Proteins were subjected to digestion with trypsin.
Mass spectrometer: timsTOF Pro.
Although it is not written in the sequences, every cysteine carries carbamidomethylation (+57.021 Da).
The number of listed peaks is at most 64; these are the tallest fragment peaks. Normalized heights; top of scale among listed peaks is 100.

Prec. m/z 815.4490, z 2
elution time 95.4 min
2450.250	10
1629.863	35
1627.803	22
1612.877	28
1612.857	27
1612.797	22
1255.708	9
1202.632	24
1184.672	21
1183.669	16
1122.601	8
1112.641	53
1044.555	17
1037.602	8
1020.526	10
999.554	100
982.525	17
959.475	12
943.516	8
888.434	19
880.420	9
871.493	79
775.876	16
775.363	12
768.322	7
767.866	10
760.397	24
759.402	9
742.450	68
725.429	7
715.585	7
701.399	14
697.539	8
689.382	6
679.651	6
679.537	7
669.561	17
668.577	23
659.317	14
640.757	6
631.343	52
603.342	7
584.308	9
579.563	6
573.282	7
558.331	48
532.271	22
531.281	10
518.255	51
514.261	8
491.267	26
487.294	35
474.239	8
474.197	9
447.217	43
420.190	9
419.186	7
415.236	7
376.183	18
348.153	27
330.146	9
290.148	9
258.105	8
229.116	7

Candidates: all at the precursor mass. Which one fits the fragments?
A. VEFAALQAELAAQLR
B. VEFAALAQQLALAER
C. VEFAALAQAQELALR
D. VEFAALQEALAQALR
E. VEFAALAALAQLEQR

Option: D; peptide: VEFAALQEALAQALR.

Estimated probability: 0.99
Annotation:
  999.554 y(9)
  871.493 y(8)
  742.450 y(7)
  1112.641 y(10)
  631.343 b(6)
  518.255 b(5)
  558.331 y(5)
  447.217 b(4)
  487.294 y(4)
  348.153 int EFA
  491.267 y(9)-18^2
  1184.672 y(11)+i
  888.434 b(8)
  376.183 b(3)
  982.525 y(9)-17
  1183.669 y(11)
  701.399 y(13)^2
  959.475 b(9)
  759.402 b(7)
  290.148 int FAA
  258.105 int QE
  229.116 b(2)
  603.342 a(6)
  725.429 y(7)-17
  419.186 int EFAA